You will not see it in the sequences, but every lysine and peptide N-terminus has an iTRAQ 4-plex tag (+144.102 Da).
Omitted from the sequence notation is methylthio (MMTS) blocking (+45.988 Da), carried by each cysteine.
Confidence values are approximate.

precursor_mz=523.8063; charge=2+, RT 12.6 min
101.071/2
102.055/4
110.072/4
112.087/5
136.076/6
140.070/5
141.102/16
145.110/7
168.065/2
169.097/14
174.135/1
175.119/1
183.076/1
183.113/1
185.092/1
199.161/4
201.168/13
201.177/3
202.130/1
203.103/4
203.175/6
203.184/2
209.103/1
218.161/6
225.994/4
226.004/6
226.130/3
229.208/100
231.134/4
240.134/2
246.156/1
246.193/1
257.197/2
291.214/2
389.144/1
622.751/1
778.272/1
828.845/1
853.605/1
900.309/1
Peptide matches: no peptide assigned
Neutral mass: 1045.598 Da

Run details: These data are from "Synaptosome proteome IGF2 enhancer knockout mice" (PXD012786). Source species: Mus musculus. Sample conditions: strain: 129S1 background; material: striatal synaptosomes; itraq channels: wild type and Igf2 enhancer knockout striatum pools. Digestion of the proteins employed trypsin. These spectra were measured on Q Exactive.